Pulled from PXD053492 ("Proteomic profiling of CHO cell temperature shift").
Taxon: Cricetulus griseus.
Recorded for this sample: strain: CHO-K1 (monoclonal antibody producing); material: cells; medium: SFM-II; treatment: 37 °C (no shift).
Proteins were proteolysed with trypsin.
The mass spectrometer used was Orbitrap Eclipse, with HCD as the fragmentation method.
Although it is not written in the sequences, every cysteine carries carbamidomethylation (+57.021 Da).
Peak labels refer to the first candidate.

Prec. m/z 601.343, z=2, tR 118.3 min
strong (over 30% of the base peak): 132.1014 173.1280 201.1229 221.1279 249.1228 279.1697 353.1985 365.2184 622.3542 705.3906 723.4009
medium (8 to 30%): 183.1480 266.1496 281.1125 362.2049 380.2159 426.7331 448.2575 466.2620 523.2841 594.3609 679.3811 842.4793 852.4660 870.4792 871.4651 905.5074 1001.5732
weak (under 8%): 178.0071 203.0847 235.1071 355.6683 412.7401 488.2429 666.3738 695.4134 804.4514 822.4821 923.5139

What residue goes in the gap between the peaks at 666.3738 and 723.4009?
A difference of 57.0271 is observed; it matches glycine (G), residue mass 57.0215.

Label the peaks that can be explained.
132.10 -> y1, 173.13 -> a2, 201.12 -> b2, 221.13 -> internal TF-28, 249.12 -> internal TF, 266.15 -> internal PPA, 279.17 -> y2, 362.20 -> y3-18, 365.22 -> internal VPPA, 380.22 -> y3, 448.26 -> b5-18, 466.26 -> b5, 523.28 -> internal PPAVTG, 666.37 -> b7, 705.39 -> b8-18, 723.40 -> b8, 804.45 -> b9-18, 905.51 -> b10-18, 923.51 -> b10, 1001.57 -> y10

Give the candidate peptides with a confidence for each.
TVPPAVTGVTFL (confidence 99%)

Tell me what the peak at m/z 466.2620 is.
mz=466.2620; ion=b5; description=the first 5 residues (TVPPA), charge 1+